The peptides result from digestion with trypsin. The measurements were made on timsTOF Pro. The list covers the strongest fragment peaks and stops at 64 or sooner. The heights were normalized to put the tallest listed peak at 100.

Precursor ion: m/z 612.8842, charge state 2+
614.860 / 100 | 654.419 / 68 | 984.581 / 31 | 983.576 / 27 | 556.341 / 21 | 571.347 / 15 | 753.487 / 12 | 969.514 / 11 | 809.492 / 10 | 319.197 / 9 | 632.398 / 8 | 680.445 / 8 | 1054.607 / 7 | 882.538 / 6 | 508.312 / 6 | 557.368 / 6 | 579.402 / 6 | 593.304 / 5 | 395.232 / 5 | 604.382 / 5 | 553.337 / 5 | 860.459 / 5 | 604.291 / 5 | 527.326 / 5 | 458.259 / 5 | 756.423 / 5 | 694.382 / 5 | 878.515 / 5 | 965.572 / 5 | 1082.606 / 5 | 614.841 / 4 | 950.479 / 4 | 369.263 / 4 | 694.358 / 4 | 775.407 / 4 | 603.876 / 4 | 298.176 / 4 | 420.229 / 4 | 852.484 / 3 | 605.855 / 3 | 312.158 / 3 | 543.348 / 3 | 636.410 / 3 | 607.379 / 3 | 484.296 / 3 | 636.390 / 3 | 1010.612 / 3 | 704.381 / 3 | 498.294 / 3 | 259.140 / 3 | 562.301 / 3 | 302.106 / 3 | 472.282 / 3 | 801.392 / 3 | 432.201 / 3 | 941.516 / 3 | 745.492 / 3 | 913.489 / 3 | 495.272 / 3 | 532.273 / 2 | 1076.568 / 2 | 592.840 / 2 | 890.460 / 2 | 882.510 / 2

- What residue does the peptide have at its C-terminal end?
  Lysine, K.

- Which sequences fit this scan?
  LKTEVPPSLIK, probability 99%

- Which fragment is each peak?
  y5	557.368
y6	654.419
y7	753.487
y8	882.538
y9	983.576
y10 2+	556.341
b4	472.282
b5	571.347
b8	852.484
b9	965.572
y6-H2O	636.410
y6-NH3 2+	319.197
b5-H2O	553.337
a5	543.348
parent-H2O 2+	603.876
int(PSL)	298.176
int(PPSL)	395.232
int(KTEV)	458.259
int(PPSLI)	508.312
parent-H2O 2+ iso1	604.382
y9 iso1	984.581

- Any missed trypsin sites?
  After K2; 1 in total.

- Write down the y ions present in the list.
  y5, y6, y7, y8, y9 and y10.

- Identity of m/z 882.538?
  m/z: 882.538 | Ion: y8 | Description: the last 8 residues (EVPPSLIK), charge 1+

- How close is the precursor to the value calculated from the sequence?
  The calculated value is m/z 612.8817, and the resulting error is +4.0 ppm.